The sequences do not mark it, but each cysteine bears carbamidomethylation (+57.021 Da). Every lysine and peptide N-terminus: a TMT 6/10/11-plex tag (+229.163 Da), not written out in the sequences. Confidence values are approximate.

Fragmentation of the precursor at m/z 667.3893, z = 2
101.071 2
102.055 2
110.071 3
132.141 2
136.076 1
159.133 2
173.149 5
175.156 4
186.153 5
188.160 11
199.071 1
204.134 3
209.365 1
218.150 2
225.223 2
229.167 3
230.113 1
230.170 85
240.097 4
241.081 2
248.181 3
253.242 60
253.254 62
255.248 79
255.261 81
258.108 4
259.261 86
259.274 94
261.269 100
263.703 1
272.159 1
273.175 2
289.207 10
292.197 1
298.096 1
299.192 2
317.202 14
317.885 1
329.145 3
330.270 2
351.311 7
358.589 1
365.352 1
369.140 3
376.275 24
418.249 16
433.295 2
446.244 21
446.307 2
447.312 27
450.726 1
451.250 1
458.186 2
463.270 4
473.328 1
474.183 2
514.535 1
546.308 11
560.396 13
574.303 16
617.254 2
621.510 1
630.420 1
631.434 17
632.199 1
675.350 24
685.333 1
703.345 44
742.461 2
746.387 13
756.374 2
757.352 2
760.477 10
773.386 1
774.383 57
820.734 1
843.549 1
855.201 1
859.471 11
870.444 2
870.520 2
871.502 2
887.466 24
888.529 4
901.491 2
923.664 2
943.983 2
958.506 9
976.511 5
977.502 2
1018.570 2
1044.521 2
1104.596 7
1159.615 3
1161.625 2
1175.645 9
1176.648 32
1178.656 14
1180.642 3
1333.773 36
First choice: SEQEAIAK
Estimated confidence: near certain, 99%
Modifications: only the fixed ones
Theoretical neutral mass: 1332.7655 Da
Explained intensity: 40%
Bond coverage: 7 of 7
Organism: Mytilus galloprovincialis
Precursor neutral mass: 1332.764 Da
Peak assignments:
- 101.071: Imm-Q
- 102.055: Imm-E
- 230.170: intact tag
- 289.207: a1
- 317.202: b1
- 329.145: internal QEA
- 376.275: y1
- 418.249: a2
- 446.244: b2
- 447.312: y2
- 458.186: internal EQEA
- 546.308: a3
- 560.396: y3
- 574.303: b3
- 631.434: y4
- 675.350: a4
- 685.333: b4-H2O
- 703.345: b4
- 742.461: y5-H2O
- 746.387: a5
- 756.374: b5-H2O
- 757.352: b5-NH3
- 760.477: y5
- 774.383: b5
- 859.471: a6
- 870.444: b6-NH3
- 870.520: y6-H2O
- 871.502: y6-NH3
- 887.466: b6
- 888.529: y6
- 958.506: b7
- 1333.773: prec

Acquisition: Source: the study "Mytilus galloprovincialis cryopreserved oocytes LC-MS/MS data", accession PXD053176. The material is from Mytilus galloprovincialis. The study tests how two cryoprotectants, dimethyl sulfoxide and ethylene glycol, affect Mediterranean mussel oocytes, either alone with flash freezing or followed by monitored slow freezing, against seawater controls. Oocytes from four females were split into five treatments. The 20 samples were TMT-labelled and pooled, so each run holds a mix of conditions. Experimental condition: material: oocytes; multiplexed conditions: seawater control, DMSO 1.5 M, ethylene glycol 1.5 M, each cryoprotectant with flash freezing or monitored slow freezing; fraction: 3. Peptides were generated by digestion with trypsin. Run on LTQ Orbitrap Elite.